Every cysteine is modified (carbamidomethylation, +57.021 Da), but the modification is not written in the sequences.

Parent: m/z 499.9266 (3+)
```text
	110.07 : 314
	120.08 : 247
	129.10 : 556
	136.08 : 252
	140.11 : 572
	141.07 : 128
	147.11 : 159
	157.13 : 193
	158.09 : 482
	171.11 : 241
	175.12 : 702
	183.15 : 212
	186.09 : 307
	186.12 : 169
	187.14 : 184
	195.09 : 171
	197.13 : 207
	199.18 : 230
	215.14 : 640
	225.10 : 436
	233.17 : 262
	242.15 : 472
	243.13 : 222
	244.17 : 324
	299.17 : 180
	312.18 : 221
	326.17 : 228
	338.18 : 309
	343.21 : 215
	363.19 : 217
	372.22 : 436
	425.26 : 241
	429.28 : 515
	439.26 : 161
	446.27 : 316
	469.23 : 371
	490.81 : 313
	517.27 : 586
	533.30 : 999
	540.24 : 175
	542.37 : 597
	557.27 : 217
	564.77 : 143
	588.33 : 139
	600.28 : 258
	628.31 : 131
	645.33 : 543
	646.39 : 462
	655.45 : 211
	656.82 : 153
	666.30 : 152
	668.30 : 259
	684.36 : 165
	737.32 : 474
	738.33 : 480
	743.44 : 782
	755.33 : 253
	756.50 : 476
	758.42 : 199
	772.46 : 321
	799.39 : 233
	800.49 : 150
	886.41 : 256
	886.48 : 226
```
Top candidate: SHISDQSPLSSK[Propionyl]R
Chance of being right: 90%
Mods: propionylation on K12; Mass error: -0.2 ppm; Intensity explained: 31%; Observed mass: 1496.758 Da; Residues the ladder does not order: S1-H2, S4-D5, S11-K12
Fragment annotation: immonium H 110.07, y(1)-NH3 158.09, y(1) 175.12, b(2) 225.10, b(3) 338.18, y(6)²⁺ 372.22, y(3) 446.27, y(4) 533.30, b(5) 540.24, y(5) 646.39, b(6) 668.30, b(7)-H2O 737.32, y(6) 743.44, b(7) 755.33

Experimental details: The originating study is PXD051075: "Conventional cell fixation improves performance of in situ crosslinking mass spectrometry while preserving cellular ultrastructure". Organisms in this study: Escherichia coli and Homo sapiens. Sample conditions: strain: A549; material: cells; treatment: 4% formaldehyde fixation; dose: 1 mM labeling reagent; time: 30 min labeling; medium: Ham's F-12K with 10% FBS. enzyme=trypsin. Instrument used: Orbitrap Eclipse. Fragmentation used: HCD.